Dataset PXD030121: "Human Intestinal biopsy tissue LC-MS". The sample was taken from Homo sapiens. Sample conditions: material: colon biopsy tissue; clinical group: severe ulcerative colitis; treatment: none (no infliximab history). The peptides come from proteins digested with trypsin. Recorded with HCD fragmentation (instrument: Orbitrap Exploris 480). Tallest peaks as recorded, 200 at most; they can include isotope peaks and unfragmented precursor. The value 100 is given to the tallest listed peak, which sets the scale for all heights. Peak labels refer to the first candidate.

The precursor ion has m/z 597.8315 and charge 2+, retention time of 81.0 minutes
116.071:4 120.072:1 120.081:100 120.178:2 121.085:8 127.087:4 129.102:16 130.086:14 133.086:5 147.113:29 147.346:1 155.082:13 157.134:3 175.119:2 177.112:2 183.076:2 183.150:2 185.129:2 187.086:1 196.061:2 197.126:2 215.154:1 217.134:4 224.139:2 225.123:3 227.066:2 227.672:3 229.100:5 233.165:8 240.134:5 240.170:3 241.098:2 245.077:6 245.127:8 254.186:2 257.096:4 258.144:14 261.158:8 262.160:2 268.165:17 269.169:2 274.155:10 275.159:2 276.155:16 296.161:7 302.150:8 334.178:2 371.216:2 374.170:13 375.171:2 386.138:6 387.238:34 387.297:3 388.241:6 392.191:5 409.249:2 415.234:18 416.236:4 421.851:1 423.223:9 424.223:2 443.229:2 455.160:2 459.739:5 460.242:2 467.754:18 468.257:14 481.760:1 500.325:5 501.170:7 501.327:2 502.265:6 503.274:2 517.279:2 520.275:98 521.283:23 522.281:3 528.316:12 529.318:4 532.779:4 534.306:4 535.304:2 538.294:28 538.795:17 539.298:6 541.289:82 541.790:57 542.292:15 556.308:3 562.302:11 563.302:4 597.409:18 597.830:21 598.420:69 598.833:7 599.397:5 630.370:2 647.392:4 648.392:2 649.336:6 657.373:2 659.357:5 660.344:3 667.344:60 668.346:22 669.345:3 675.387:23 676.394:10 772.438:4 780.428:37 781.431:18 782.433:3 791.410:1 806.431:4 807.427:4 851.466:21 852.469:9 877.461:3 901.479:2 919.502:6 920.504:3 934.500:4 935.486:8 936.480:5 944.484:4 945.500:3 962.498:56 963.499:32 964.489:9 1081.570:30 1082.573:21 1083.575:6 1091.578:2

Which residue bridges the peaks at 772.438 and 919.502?
They sit 147.064 apart, and that matches phenylalanine (F) (residue mass 147.068).

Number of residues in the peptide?
Length: 10 residues.

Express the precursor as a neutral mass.
M = (m/z − 1.00728) × 2 = 1193.648 Da.

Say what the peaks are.
120.081: immonium F; 520.275: y4; 541.289: y9 2+; 667.344: y5; 541.790: y9 2+ 13C; 780.428: y6; 387.238: a4; 1081.570: y9; 147.113: y1; 521.283: y4 13C; 675.387: b6; 668.346: y5 13C; 597.830: parent 2+; 1082.573: y9 13C; 851.466: y7; 781.431: y6 13C; 467.754: y8 2+; 415.234: b4; 268.165: internal T[Dehydrated]AL; 276.155: y2; 129.102: y1-H2O; 542.292: y9 2+ 13C2; 468.257: y8 2+ 13C; 258.144: y2-H2O; 130.086: y1-NH3; 155.082: internal T[Dehydrated]A; 374.170: internal PFE; 528.316: b5; 676.394: b6 13C; 852.469: y7 13C; 423.223: y3; 233.165: a2; 245.127: internal FP; 261.158: b2; 121.085: immonium F 13C; 302.150: internal FT[Dehydrated]A; 502.265: y4-H2O; 1083.575: y9 13C2; 919.502: b8; 388.241: a4 13C; 649.336: y5-H2O; 500.325: a5; 416.236: b4 13C; 529.318: b5 13C; 217.134: internal FP-CO; 127.087: internal T[Dehydrated]A-CO; 647.392: a6; 532.779: y9-NH3 2+; 772.438: b7; 934.500: y8; 157.134: internal AL-CO; 669.345: y5 13C2; 782.433: y6 13C2; 920.504: b8 13C; 501.327: a5 13C; 269.169: internal T[Dehydrated]AL 13C; 424.223: y3 13C; 185.129: internal AL; 657.373: b6-H2O; 334.178: y5 2+; 375.171: internal PFE 13C; 648.392: a6 13C; 262.160: b2 13C

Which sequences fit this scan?
LFT[Dehydrated]ALFPFEK
Certainty: 90%